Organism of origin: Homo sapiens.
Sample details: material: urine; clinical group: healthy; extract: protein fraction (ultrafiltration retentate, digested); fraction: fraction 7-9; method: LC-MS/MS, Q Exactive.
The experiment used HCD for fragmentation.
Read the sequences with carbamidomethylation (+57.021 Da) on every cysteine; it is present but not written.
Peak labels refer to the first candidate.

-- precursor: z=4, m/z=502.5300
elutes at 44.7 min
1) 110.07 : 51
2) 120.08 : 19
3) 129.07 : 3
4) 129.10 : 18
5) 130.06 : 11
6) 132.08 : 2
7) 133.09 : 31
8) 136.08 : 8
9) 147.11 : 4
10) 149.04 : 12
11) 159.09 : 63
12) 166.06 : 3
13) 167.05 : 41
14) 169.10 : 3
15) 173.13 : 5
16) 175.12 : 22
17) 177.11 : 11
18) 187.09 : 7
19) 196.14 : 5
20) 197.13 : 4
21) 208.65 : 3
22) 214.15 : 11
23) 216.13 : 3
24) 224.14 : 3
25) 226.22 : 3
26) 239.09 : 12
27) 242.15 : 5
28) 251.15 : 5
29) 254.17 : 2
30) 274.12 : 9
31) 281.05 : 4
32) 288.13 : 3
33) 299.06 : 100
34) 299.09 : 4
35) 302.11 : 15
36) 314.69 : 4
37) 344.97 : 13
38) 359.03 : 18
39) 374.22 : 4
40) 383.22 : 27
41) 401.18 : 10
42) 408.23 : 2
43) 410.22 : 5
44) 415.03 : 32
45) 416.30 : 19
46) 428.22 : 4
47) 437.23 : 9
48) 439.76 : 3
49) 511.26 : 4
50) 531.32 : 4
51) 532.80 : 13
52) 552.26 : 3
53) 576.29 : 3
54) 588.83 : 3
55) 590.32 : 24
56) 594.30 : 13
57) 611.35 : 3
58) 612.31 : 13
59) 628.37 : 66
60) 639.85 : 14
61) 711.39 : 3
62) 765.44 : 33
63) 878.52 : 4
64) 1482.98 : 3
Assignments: {"y1 +R": 175.12, "y3 +LK": 416.30, "y3^2": 208.65, "y4 +D": 531.32, "y5 +P": 628.37, "y5^2": 314.69, "y6 +H": 765.44, "y6^2": 383.22, "y7 +I": 878.52, "y7^2": 439.76, "y8^2 +W": 532.80, "y9^2 +D": 590.32, "y10^2 +V": 639.85, "b2 +QI": 242.15, "b3 +W": 428.22, "y5-NH3": 611.35, "y6-H2O^2": 374.22, "b2-H2O": 224.14, "b3-H2O": 410.22, "b4-H2O": 511.26, "b5-H2O": 612.31, "b6-H2O": 711.39, "a2": 214.15, "internal IH": 251.15, "internal DW-CO": 274.12, "internal WT": 288.13, "internal DW": 302.11, "internal VDW": 401.18, "internal WIH": 437.23, "immonium H": 110.07, "immonium W": 159.09}
Rank 1: QIWTTVVDWIHPDLKR - 90%
Modified residues: none
Precursor error: +8.5 ppm
Explained intensity: 53%
Bonds covered: 11 of 15
Protein: Complement factor I (CFI, P05156)
Taxon: Homo sapiens
Measured neutral mass: 2006.091 Da
Order taken from the database: Q1-I2, T4-V6, L14-K15